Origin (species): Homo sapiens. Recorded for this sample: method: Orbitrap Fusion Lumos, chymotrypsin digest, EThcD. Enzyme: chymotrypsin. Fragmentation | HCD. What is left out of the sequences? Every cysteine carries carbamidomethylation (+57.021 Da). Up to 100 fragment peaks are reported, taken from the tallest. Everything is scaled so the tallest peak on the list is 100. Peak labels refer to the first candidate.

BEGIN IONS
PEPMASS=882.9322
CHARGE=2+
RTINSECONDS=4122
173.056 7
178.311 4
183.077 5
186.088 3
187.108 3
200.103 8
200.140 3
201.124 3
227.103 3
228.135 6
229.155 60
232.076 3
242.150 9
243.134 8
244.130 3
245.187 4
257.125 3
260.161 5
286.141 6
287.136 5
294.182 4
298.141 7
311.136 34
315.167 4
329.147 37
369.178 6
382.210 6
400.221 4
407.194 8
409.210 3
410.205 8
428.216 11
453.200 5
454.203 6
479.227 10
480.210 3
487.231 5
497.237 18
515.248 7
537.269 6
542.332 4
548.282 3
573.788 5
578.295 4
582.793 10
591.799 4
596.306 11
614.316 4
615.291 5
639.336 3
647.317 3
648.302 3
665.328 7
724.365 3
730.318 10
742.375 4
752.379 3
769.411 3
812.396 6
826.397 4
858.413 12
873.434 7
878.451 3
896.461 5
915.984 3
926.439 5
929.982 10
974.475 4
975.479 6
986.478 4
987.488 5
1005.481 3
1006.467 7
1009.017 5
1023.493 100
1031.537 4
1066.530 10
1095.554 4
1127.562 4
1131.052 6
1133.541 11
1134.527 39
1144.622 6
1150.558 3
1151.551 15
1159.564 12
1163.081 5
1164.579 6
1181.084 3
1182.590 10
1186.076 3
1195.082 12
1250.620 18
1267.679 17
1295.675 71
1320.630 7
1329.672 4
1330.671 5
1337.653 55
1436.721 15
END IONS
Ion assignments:
294.18	y2 +KF
409.21	y3 +D
537.27	y4 +Q
665.33	y5 +Q
812.40	y6 +F
926.44	y7 +N
1023.49	y8 +P
1151.55	y9 +Q
1250.62	y10 +V
1337.65	y11 +S
1436.72	y12 +V
329.15	b3 +EAQ
428.22	b4 +V
515.25	b5 +S
614.32	b6 +V
742.38	b7 +Q
647.32	y5-H2O
648.30	y5-NH3
1005.48	y8-H2O
1006.47	y8-NH3
1133.54	y9-H2O
1134.53	y9-NH3
1320.63	y11-NH3
183.08	b2-H2O
311.14	b3-H2O
410.21	b4-H2O
497.24	b5-H2O
596.31	b6-H2O
724.37	b7-H2O
400.22	a4
187.11	internal VS
200.10	internal AQ
200.14	internal QV-CO
228.14	internal QV
244.13	internal DK
257.13	internal QQ
315.17	internal QVS
487.23	internal QPNF
615.29	internal PNFQQ
730.32	internal PNFQQD
Peptide call: EAQVSVQPNFQQDKF
Match confidence: 99%
Formula: C78H117N21O26; Mass error: +1.1 ppm; Matched intensity: 52%; Bond coverage: 11 of 14; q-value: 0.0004; Species: Homo sapiens